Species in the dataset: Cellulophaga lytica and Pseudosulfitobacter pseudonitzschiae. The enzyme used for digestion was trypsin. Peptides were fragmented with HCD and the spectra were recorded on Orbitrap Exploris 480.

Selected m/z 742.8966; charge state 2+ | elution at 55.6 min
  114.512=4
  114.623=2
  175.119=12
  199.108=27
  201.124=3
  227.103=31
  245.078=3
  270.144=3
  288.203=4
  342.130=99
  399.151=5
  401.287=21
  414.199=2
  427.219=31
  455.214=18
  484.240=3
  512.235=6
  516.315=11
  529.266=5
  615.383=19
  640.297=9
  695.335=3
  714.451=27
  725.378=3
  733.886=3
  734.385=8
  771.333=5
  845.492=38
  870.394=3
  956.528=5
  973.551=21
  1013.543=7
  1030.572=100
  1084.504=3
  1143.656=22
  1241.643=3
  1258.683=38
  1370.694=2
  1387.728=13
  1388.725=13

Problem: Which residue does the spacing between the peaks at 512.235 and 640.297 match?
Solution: Spacing 128.062 -> glutamine (Q), residue mass 128.059.

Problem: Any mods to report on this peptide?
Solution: No, none to report.

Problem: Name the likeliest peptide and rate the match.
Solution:
  PEDIGQMVVDLIR 0.99

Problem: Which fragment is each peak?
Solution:
mz,ion
175.119,y1
288.203,y2
401.287,y3
516.315,y4
615.383,y5
714.451,y6
845.492,y7
973.551,y8
1030.572,y9
1143.656,y10
1258.683,y11
1387.728,y12
227.103,b2
342.130,b3
455.214,b4
512.235,b5
640.297,b6
771.333,b7
1084.504,b10
956.528,y8-17
1013.543,y9-17
1370.694,y12-17
199.108,a2
427.219,a4
484.240,a5
733.886,precursor-18^2
734.385,precursor-17^2
245.078,internal ED
414.199,internal DIGQ
1388.725,y12 iso1

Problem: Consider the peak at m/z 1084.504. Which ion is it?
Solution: mz=1084.504; ion=b10; description=the first 10 residues (PEDIGQMVVD), charge 1+